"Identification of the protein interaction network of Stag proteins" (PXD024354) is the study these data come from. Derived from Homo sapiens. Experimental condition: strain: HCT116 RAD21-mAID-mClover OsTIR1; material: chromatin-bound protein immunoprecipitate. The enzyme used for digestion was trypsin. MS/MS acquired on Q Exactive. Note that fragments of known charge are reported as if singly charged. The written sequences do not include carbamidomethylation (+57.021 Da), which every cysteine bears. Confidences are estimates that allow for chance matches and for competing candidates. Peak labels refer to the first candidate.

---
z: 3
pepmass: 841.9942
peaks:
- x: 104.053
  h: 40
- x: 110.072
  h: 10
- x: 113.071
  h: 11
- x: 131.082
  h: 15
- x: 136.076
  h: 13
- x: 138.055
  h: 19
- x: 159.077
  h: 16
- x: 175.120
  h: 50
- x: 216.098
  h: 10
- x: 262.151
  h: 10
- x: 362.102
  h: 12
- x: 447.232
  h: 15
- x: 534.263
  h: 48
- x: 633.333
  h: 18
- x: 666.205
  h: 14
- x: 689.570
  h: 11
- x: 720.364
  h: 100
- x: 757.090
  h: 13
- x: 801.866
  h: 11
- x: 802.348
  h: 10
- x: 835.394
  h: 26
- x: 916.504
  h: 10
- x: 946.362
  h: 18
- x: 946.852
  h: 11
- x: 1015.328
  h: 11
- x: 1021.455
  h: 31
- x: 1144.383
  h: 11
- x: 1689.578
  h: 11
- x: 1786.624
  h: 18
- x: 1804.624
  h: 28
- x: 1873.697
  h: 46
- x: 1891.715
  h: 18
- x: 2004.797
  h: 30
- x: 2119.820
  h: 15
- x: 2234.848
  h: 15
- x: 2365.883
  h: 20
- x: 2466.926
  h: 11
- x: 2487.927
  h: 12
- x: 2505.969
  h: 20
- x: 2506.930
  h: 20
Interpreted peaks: 175.120 -> y1 +R, 447.232 -> y4 +GSQ, 534.263 -> y5 +S, 633.333 -> y6 +V, 720.364 -> y7 +S, 835.394 -> y8 +D, 1021.455 -> y10 +GE, 1891.715 -> y18, 946.362 -> y18++, 2004.797 -> y19 +I, 2119.820 -> y20 +D, 2234.848 -> y21 +D, 2365.883 -> y22 +M, 2466.926 -> y23 +T, 159.077 -> b2 +GT, 1015.328 -> b9, 1144.383 -> b10 +E, 1689.578 -> b16, 1804.624 -> b17 +D, 1873.697 -> y18-H2O, 1786.624 -> b17-H2O, 131.082 -> a2, 216.098 -> int(SQ), 362.102 -> int(MDD), 104.053 -> imm(M)
Suggested sequence: GTMDDISQEEGSSQGEDSVSGSQR and a calcium ion in place of two protons (+37.947 Da), position not fixed by the fragments
Confidence in the match: probable, 90%
Taxon: Homo sapiens
Precursor neutral mass: 2522.961 Da